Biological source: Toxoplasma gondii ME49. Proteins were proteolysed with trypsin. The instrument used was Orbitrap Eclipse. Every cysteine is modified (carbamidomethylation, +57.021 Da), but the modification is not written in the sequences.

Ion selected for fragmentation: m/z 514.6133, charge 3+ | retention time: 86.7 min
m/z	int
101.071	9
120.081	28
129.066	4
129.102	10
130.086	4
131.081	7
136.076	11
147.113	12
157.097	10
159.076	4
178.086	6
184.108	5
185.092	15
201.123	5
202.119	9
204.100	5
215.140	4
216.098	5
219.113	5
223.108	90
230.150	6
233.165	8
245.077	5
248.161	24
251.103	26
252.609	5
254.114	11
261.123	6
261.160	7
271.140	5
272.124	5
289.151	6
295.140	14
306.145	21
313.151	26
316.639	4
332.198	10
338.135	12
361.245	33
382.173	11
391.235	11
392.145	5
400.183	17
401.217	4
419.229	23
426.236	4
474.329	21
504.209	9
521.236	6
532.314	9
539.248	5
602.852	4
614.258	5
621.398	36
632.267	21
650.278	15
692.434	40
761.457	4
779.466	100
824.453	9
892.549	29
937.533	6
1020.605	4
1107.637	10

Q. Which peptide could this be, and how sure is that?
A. {"SYSPSQISAFILTK": 0.99}

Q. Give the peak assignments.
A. 101.071 Q immonium, 120.081 F immonium, 129.102 y1-H2O, 130.086 y1-NH3, 131.081 int. SA-CO, 136.076 Y immonium, 147.113 y1, 157.097 int. SP-CO, 159.076 int. SA, 185.092 int. SP, 201.123 int. IS, 215.140 int. LT, 216.098 int. SQ, 219.113 int. AF, 223.108 a2, 230.150 y2-H2O, 233.165 int. FI-CO, 248.161 y2, 251.103 b2, 254.114 int. SPS-H2O, 261.160 int. FI, 272.124 int. SPS, 295.140 int. PSQ-H2O, 306.145 int. SAF, 313.151 int. PSQ, 332.198 int. AFI, 338.135 b3, 361.245 y3, 400.183 int. SPSQ, 419.229 int. ISAF, 426.236 int. PSQI, 474.329 y4, 504.209 b5-H2O, 602.852 y11++, 621.398 y5, 632.267 b6-H2O, 650.278 b6, 692.434 y6, 761.457 y7-H2O, 779.466 y7, 892.549 y8, 1020.605 y9, 1107.637 y10

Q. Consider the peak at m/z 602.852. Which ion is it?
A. Ion y11++ is the peak at m/z 602.852: the last 11 residues (PSQISAFILTK), charge 2+.

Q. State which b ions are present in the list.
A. b2, b3 and b6.